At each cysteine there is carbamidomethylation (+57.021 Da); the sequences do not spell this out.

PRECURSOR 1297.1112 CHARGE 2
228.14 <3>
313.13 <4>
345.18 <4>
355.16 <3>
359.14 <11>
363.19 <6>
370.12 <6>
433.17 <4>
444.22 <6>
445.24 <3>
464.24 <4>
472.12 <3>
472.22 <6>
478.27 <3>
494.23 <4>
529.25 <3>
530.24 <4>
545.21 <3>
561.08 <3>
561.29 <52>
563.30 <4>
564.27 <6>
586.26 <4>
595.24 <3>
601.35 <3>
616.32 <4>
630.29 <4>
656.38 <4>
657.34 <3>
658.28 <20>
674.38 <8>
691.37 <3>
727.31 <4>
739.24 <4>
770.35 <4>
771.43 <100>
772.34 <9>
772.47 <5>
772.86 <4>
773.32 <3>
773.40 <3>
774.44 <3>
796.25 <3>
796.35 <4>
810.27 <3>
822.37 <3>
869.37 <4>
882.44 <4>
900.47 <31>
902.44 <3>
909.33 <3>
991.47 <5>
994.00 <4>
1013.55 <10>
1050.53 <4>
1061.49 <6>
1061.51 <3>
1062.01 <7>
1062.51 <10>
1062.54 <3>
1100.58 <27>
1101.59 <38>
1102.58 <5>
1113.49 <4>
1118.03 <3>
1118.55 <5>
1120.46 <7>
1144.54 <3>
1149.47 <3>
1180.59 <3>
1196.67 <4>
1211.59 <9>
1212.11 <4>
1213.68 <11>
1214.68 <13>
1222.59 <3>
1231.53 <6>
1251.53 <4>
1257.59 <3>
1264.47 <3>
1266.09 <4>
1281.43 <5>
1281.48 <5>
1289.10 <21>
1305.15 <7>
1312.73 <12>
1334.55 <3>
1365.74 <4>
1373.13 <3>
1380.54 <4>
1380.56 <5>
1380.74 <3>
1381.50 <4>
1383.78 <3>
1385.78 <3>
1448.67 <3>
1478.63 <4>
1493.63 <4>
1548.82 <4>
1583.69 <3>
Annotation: 363.19 is y3, 464.24 is y4, 561.29 is y5, 674.38 is y6, 771.43 is y7, 900.47 is y8, 1013.55 is y9, 1100.58 is y10, 1213.68 is y11, 1312.73 is y12, 1383.78 is y13, 1061.51 is y19^2, 1118.03 is y20^2, 359.14 is b3, 472.22 is b4, 658.28 is b6, 772.34 is b7, 1281.48 is b11, 1380.56 is b12, 1493.63 is b13, 345.18 is y3-18, 657.34 is y6-17, 902.44 is y16-18^2, 1264.47 is b11-17, 630.29 is a6, 1062.01 is y19^2 isotope, 1062.51 is y19^2 2nd isotope, 1214.68 is y11 isotope
Peptide matches: {"GDWLGENDCYAVLSLEPLPTESK": "almost certain, 99%"}
Elemental formula: C114H173N27O40S
Monoisotopic mass: 2592.2054 Da
Error: +0.9 ppm
Bonds covered: 15 of 22
Measured neutral mass: 2592.208 Da

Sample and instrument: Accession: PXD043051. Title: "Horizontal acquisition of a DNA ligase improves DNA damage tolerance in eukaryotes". The analysed material came from Adineta vaga. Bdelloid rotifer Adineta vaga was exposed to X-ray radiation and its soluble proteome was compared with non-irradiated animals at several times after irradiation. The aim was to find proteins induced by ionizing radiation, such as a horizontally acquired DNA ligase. Sample conditions: material: whole animal soluble protein extract. Peptides were produced with trypsin as the protease. What were the spectra measured on? timsTOF Pro.